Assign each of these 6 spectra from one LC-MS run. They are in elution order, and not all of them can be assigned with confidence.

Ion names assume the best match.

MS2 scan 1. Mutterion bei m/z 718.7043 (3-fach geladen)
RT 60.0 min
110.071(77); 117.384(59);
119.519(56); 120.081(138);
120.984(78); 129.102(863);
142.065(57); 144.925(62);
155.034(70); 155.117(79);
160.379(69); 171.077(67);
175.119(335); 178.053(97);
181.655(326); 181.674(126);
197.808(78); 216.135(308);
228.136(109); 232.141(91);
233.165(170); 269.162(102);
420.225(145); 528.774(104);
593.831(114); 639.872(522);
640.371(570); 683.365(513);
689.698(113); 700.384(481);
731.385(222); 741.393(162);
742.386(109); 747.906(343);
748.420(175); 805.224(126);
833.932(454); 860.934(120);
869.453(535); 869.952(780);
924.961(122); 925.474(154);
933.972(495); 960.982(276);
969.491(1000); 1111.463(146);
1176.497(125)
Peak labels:
m/z 969.491: y18(2+)
m/z 869.952: y16(2+) 13C
m/z 640.371: y11(2+) 13C
m/z 869.453: y16(2+)
m/z 639.872: y11(2+)
m/z 933.972: y17(2+)
m/z 833.932: y15(2+)
m/z 747.906: y13(2+)
m/z 175.119: y1
m/z 216.135: b2
m/z 960.982: y18-17(2+)
m/z 731.385: y6
m/z 924.961: y17-18(2+)
m/z 860.934: y16-17(2+)
m/z 269.162: b3-18
m/z 110.071: immonium H
Proposed peptide: SKAEAGDTDIHALLPESSRR picked at isotope +1
Confidence in the match: 0.90
Close rivals: none
Molecular formula: C89H149N29O33 | Bonds covered: 8 of 19 | Protein match: Biotin-dependent acetyl-/propionyl-coenzyme A carboxylase beta6 subunit (accD6, P9WQH5) | Protein's organism: Mycobacterium tuberculosis

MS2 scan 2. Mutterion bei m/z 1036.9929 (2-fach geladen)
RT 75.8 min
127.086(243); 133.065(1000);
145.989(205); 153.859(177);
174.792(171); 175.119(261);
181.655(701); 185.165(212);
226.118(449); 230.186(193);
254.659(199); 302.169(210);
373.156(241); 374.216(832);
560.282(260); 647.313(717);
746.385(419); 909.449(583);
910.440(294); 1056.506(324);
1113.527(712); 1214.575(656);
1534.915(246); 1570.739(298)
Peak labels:
m/z 374.216: y3
m/z 647.313: y6
m/z 1113.527: y10
m/z 1214.575: y11
m/z 909.449: y8
m/z 226.118: internal GPA
m/z 746.385: y7
m/z 1056.506: y9
m/z 175.119: y1
m/z 560.282: y5
m/z 373.156: internal PAGM[Oxidation]
m/z 185.165: a2
Proposed peptide: VLGPAGM[Oxidation]TDTGFYVSADAQR picked at isotope +1
Confidence in the match: 0.90
Close rivals: none
Molecular formula: C89H138N24O31S | Bonds covered: 9 of 19 | Protein match: Protein Rv1367c (Rv1367c, P9WLZ3) | Protein's organism: Mycobacterium tuberculosis

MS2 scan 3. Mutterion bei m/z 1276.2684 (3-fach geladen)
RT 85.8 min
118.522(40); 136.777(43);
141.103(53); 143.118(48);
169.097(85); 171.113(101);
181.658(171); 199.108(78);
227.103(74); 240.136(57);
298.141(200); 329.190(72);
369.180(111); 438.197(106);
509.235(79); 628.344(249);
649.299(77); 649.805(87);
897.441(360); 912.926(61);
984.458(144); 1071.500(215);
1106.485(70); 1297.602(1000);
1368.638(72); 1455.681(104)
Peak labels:
m/z 1297.602: y13
m/z 897.441: y9
m/z 628.344: y6
m/z 1071.500: y11
m/z 298.141: internal EAP
m/z 984.458: y10
m/z 1455.681: y15
m/z 171.113: b2
m/z 649.805: y13(2+) 13C
m/z 169.097: internal AP
m/z 199.108: internal PE-28
m/z 649.299: y13(2+)
m/z 227.103: internal PE
m/z 1368.638: y14
m/z 329.190: y3
m/z 240.136: internal APA
m/z 141.103: internal AP-28
m/z 143.118: a2
Proposed peptide: VAVSSFGM[Oxidation]SGTNVHAIVEEAPAEASAPESSPGDAEVGPR picked at isotope +1
Confidence in the match: 0.55
Close rivals: none

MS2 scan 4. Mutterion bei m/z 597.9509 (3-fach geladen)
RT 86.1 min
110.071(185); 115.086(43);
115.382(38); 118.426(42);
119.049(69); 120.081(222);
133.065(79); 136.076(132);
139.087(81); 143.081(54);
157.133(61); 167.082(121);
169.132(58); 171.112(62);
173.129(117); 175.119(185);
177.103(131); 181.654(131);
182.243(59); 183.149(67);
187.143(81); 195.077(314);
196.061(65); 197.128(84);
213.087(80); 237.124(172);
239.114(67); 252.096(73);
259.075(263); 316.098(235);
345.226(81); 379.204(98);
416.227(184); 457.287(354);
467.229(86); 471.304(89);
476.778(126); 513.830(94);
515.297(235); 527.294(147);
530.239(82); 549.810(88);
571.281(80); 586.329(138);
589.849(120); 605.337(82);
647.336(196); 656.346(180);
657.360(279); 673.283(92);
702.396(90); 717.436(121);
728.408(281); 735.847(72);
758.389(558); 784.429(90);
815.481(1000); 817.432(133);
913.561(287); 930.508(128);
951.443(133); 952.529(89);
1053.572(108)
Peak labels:
m/z 815.481: y6
m/z 758.389: y12(2+)
m/z 259.075: b2-18
m/z 316.098: b3-18
m/z 120.081: immonium F
m/z 647.336: y10-18(2+)
m/z 110.071: immonium H
m/z 175.119: y1
m/z 656.346: y10(2+)
m/z 527.294: y8(2+)
m/z 476.778: y7(2+)
m/z 1053.572: y8
m/z 952.529: y7
m/z 605.337: y4
m/z 213.087: b2-64
Proposed peptide: EM[Oxidation]GFEETHPLW[Dioxidation]IVR
Confidence in the match: 0.85
Close rivals: none
Molecular formula: C80H118N20O25S | Precursor mass error: +0.6 ppm | Bonds covered: 7 of 13 | Protein match: Conserved protein (Rv0466, O53751) | Protein's organism: Mycobacterium tuberculosis

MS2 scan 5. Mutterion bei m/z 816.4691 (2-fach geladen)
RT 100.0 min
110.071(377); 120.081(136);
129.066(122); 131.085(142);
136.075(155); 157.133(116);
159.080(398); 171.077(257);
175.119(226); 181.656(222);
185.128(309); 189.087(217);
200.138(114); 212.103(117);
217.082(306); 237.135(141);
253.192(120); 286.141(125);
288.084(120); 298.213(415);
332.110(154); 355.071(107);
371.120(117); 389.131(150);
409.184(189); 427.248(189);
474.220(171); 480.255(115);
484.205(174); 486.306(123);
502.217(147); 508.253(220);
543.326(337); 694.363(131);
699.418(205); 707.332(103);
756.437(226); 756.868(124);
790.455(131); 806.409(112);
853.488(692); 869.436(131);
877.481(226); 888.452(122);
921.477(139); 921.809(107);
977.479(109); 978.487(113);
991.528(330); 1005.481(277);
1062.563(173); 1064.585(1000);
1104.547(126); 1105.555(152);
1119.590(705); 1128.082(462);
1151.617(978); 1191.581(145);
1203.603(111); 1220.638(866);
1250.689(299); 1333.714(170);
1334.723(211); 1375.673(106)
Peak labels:
m/z 1220.638: y13
m/z 1119.590: y12
m/z 298.213: b3
m/z 991.528: y10
m/z 185.128: b2
m/z 175.119: y1
m/z 877.481: y9
m/z 1334.723: y14 13C
m/z 1062.563: y11
m/z 1333.714: y14
m/z 120.081: immonium F
m/z 790.455: y8
m/z 157.133: a2
m/z 1203.603: y13-17
Proposed peptide: LAIITGANSGLGFGLAR picked at isotope +1
Confidence in the match: 0.99
Close rivals: none
Molecular formula: C73H123N21O21 | Bonds covered: 9 of 16 | Protein match: Possible oxidoreductase (Rv2263, O53537) | Protein's organism: Mycobacterium tuberculosis

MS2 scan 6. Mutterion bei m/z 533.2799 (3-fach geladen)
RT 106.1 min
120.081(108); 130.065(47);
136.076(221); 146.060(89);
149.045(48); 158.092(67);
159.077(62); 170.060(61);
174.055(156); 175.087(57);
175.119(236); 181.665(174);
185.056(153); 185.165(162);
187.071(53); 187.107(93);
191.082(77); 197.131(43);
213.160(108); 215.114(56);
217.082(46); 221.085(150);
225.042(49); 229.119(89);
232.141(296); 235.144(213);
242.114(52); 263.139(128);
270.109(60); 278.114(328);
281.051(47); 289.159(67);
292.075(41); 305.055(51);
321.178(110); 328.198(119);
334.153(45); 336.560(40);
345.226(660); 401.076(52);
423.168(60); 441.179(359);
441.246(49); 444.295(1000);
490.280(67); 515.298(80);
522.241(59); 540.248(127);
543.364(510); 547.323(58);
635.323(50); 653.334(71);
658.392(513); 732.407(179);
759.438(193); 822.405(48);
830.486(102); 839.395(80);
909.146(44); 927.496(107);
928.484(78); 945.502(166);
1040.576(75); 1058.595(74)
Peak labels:
m/z 444.295: y4
m/z 345.226: y3
m/z 658.392: y6
m/z 543.364: y5
m/z 441.179: b3
m/z 278.114: b2
m/z 232.141: y2
m/z 175.119: y1
m/z 136.076: immonium Y
m/z 235.144: internal YV-28
m/z 759.438: y7
m/z 945.502: y9
m/z 185.165: internal VI-28
m/z 263.139: internal YV
m/z 540.248: b4
m/z 328.198: y3-17
m/z 213.160: internal VI
m/z 927.496: y9-18
m/z 830.486: y8
m/z 229.119: internal ID
m/z 839.395: b7
m/z 928.484: y9-17
m/z 1040.576: y10-18
m/z 1058.595: y10
m/z 653.334: b5
m/z 158.092: y1-17
m/z 159.077: internal DA-28
m/z 423.168: b3-18
m/z 522.241: b4-18
m/z 215.114: y2-17
m/z 187.071: internal DA
m/z 635.323: b5-18
m/z 217.082: internal TD
Proposed peptide: SW[Trp->Kynurenin]YVIDATDVVLGR
Confidence in the match: 0.90
Close rivals: none
Molecular formula: C72H112N18O23 | Precursor mass error: +1.9 ppm | Bonds covered: 12 of 13 | Protein match: Large ribosomal subunit protein uL13 (rplM, P9WHE1) | Protein's organism: Mycobacterium tuberculosis

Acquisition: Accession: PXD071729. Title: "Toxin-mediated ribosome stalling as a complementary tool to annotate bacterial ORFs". The sample is from Mycobacterium tuberculosis H37Rv. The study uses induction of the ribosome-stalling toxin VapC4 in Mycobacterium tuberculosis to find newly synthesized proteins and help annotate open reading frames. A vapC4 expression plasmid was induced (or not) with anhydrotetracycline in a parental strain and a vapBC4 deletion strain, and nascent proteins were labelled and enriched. Enzymatic digestion was performed using trypsin. These spectra were measured on Orbitrap Eclipse.